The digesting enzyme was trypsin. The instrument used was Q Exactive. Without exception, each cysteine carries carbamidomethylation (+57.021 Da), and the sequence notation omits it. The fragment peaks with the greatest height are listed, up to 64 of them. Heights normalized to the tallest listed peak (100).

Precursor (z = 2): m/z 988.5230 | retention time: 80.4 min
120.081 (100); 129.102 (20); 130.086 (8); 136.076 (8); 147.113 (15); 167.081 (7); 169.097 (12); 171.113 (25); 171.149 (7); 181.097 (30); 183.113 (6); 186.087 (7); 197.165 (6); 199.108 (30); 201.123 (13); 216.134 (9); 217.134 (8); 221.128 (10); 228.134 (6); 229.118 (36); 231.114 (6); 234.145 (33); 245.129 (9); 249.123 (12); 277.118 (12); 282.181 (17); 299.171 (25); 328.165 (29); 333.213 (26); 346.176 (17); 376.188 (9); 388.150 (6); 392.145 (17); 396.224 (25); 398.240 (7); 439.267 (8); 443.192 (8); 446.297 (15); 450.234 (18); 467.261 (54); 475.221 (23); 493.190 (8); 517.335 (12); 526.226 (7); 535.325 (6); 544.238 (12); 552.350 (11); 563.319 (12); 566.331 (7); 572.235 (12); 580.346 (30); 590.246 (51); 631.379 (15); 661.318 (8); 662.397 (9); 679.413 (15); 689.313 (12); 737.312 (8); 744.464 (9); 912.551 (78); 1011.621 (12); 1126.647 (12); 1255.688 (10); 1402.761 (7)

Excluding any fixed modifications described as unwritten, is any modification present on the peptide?
No reportable modification.

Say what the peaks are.
147.113 → y1+
234.145 → y2+
333.213 → y3+
446.297 → y4+
517.335 → y5+
631.379 → y6+
744.464 → y7+
912.551 → y9+
1011.621 → y10+
1126.647 → y11+
1255.688 → y12+
1402.761 → y13+
229.118 → b2+
376.188 → b3+
129.102 → y1-H2O+
130.086 → y1-NH3+
216.134 → y2-H2O+
201.123 → a2+
282.181 → int(PAL)
299.171 → int(ALN)
328.165 → int(FPT-H2O)
346.176 → int(FPT)
392.145 → int(FED)
396.224 → int(PALN)
398.240 → int(NAIV)
467.261 → int(PALNA)
475.221 → int(PTFE)
493.190 → int(TFED)
580.346 → int(PALNAI)
590.246 → int(PTFED)
689.313 → int(PTFEDV)
120.081 → immonium F

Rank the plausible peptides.
IDFPTFEDVPALNAIVSK
Certainty: 0.99

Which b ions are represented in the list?
b2 and b3.

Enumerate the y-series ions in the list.
y1, y2, y3, y4, y5, y6, y7, y9, y10, y11, y12 and y13.

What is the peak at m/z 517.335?
m/z 517.335 is identified as y5+, representing the last 5 residues (AIVSK), charge 1+.